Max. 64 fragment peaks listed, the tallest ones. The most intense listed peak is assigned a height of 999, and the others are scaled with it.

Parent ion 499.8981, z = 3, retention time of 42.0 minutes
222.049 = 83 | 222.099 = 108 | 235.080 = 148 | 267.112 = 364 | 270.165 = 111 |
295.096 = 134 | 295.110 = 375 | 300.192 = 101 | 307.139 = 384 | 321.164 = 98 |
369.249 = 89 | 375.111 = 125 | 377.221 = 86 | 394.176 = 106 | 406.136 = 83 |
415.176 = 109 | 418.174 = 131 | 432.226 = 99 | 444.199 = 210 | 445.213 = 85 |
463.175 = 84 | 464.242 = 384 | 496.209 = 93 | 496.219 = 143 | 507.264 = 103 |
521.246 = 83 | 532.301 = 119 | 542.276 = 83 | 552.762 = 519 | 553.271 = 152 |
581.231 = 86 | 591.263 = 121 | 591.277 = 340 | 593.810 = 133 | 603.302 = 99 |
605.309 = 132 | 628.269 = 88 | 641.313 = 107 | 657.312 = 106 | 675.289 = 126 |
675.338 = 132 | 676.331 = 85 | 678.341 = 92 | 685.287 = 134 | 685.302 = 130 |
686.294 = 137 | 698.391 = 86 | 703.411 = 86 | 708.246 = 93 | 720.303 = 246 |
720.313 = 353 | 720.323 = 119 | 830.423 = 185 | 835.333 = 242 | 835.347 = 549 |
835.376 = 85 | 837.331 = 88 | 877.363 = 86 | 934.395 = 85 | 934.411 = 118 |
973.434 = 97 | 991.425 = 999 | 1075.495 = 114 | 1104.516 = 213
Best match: MYVIGVDEFHC[Carbamidomethyl]K
Assignment confidence: confident
Modified residues: carbamidomethylation on C11
Chemical formula: C67H100N16O19S2
Error: -4.5 ppm
Share of listed intensity explained: 48%
Cleavages seen: 9 of 11
Organism: Candidatus Lokiarchaeum
Measured neutral mass: 1496.672 Da
Marked peaks:
267.112 a(2)
295.110 b(2)
307.139 y(2)
369.249 int VIGV
394.176 b(3)
418.174 y(6)^2
444.199 y(3)
496.219 y(8)^2
507.264 b(4)
552.762 y(9)^2
591.277 y(4)
720.313 y(5)
835.347 y(6)
934.411 y(7)
973.434 y(8)-H2O
991.425 y(8)
1104.516 y(9)

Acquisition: The biological source of the sample is Candidatus Lokiarchaeum ossiferum. Conditions of this sample: material: formaldehyde-crosslinked cell lysate; treatment: IgG beads (control); extract: immunoprecipitation, on-bead digest. enzyme=trypsin. Spectra were acquired on timsTOF HT.